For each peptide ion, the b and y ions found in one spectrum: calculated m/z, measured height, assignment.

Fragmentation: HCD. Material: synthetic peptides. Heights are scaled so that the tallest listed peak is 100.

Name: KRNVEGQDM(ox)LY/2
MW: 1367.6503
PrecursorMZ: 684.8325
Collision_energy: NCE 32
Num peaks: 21
182.081 17 y1
285.203 5 b2
295.165 22 y2
314.182 1 b5++
342.693 1 b6++
399.246 6 b3
406.722 6 b7++
442.201 6 y3
464.236 100 b8++
498.315 10 b4
537.753 75 b9++
557.228 2 y4
594.296 23 b10++
627.357 40 b5
684.379 11 b6
742.308 1 y6
812.437 24 b7
927.464 49 b8
1074.500 20 b9
1187.584 3 b10
1240.563 2 y10

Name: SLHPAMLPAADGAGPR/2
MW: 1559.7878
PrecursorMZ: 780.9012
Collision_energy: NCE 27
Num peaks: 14
338.182 65 b3
435.235 1 b4
457.252 10 y5
506.272 3 b5
612.314 9 y13++
637.313 6 b6
680.843 28 y14++
750.397 14 b7
811.406 32 y9
924.490 8 y10
1055.530 6 y11
1104.551 3 b11
1126.567 8 y12
1223.620 100 y13

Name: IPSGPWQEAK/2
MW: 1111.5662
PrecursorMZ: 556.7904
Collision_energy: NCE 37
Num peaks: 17
147.113 19 y1
211.144 11 b2
218.150 23 y2
298.176 3 b3
347.193 9 y3
355.198 3 b4
379.695 13 y6++
408.206 4 y7++
475.251 16 y4
500.248 55 y9++
638.330 1 b6
661.330 10 y5
758.383 28 y6
815.405 56 y7
895.431 3 b8
902.437 100 y8
999.489 24 y9

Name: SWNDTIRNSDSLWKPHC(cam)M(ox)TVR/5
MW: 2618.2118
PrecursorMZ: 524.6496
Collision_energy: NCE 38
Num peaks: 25
175.119 45 y1
274.119 43 b2
274.187 11 y2
341.654 4 y5++
375.235 12 y3
410.184 37 y6++
410.867 6 y9+++
458.710 91 y7++
477.573 6 y11+++
522.270 7 y4
522.758 26 y8++
615.797 18 y9++
634.974 3 y15+++
672.339 4 y10++
672.668 5 y16+++
682.301 21 y5
706.351 4 y17+++
715.855 7 y11++
744.693 7 y18+++
819.360 11 y6
852.410 100 b14++
916.413 77 y7
987.464 4 b8
1044.508 5 y8
1116.536 8 y18++

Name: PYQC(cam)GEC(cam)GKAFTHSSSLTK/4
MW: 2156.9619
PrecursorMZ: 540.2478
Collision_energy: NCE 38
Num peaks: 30
147.113 89 y1
248.160 90 y2
261.123 69 b2
361.245 15 y3
380.203 28 y7++
389.182 50 b3
430.727 14 y8++
448.277 16 y4
504.261 10 y9++
535.309 38 y5
539.780 17 y10++
541.894 10 b14+++
549.213 13 b4
576.234 6 b10++
590.603 5 y16+++
622.341 100 y6
632.338 18 y12++
712.354 26 y13++
735.277 16 b6
759.400 42 y7
768.822 5 b13++
776.875 10 y14++
805.386 22 y15++
860.447 32 y8
885.401 25 y16++
949.430 4 y17++
1007.516 24 y9
1078.553 30 y10
1206.648 4 y11
1263.669 8 y12

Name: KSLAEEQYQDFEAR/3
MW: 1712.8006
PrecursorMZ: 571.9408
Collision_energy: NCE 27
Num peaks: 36
175.119 6 y1
200.631 1 b4++
216.134 2 b2
246.156 26 y2
261.637 6 y4++
265.153 1 b5++
319.151 2 y5++
329.218 9 b3
329.674 6 b6++
375.199 24 y3
383.180 9 y6++
393.703 11 b7++
400.255 15 b4
464.712 12 y7++
475.235 7 b8++
522.267 43 y4
528.741 1 y8++
529.298 23 b5
539.264 2 b9++
593.262 1 y9++
596.778 3 b10++
637.294 100 y5
657.784 1 y10++
658.341 21 b6
670.312 1 b11++
693.302 1 y11++
749.844 1 y12++
765.353 48 y6
786.399 55 b7
928.416 18 y7
949.463 13 b8
1056.474 1 y8
1077.521 1 b9
1185.517 1 y9
1192.548 2 b10
1385.597 1 y11

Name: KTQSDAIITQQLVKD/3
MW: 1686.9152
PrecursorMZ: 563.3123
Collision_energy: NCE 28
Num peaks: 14
134.045 38 y1
262.140 56 y2
365.708 9 y6++
416.232 11 y7++
474.292 14 y4
479.764 16 b9++
602.351 10 y5
631.305 54 b6
664.364 17 b12++
730.409 18 y6
744.389 100 b7
831.457 59 y7
857.473 36 b8
944.541 25 y8

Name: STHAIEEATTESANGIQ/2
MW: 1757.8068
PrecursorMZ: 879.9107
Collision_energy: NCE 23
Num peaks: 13
147.076 50 y1
431.225 13 y4
510.267 13 b5
750.334 100 b15++
806.876 39 b16++
839.389 21 b8
940.437 17 b9
1170.527 22 b11
1257.559 14 b12
1328.596 13 b13
1442.639 21 b14
1499.661 21 b15
1612.745 26 b16

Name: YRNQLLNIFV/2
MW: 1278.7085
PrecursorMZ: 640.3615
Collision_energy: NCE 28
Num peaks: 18
118.086 3 y1
265.155 62 y2
320.172 2 b2
338.182 3 b5++
378.239 2 y3
394.724 6 b6++
434.215 1 b3
451.746 30 b7++
492.282 1 y4
508.288 33 b8++
562.273 5 b4
581.822 3 b9++
605.366 1 y5
675.357 16 b5
788.441 26 b6
902.484 85 b7
1015.568 100 b8
1162.637 8 b9

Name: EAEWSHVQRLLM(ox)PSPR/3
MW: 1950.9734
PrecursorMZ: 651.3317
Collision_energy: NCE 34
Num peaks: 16
175.119 57 y1
201.087 53 b2
272.172 12 y2
330.130 29 b3
456.257 47 y4
493.284 15 y8++
516.209 10 b4
557.313 45 y9++
603.292 22 y5
606.848 55 y10++
618.810 11 b10++
675.377 51 y11++
716.376 14 y6
718.893 100 y12++
811.933 74 y13++
876.454 42 y14++

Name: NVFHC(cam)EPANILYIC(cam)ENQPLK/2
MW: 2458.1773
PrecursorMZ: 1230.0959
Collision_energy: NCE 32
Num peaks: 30
147.113 15 y1
214.119 23 b2
260.197 7 y2
357.250 100 y3
361.187 16 b3
485.308 8 y4
498.246 52 b4
591.772 4 b10++
599.351 23 y5
648.314 4 b11++
658.277 34 b5
728.394 14 y6
787.319 83 b6
884.372 3 b7
888.424 54 y7
955.409 11 b8
1001.508 30 y8
1050.006 31 y17++
1051.975 2 b17++
1069.452 19 b9
1123.540 16 y18++
1164.572 32 y9
1182.536 25 b10
1277.656 26 y10
1295.620 21 b11
1390.740 4 y11
1458.683 13 b12
1504.783 3 y12
1571.767 10 b13
1672.873 23 y14

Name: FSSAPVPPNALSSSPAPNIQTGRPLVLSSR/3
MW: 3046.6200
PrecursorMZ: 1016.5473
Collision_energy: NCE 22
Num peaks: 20
175.119 2 y1
235.108 4 b2
322.140 4 b3
393.177 15 b4
490.230 4 b5
589.298 31 b6
686.351 2 b7
769.444 4 y14++
853.489 7 y16++
897.005 3 y17++
940.521 2 y18++
968.484 3 b10
984.037 10 y19++
1040.579 8 y20++
1076.098 2 y21++
1081.568 3 b11
1181.646 6 y23++
1230.172 100 y24++
1279.706 5 y25++
1328.232 49 y26++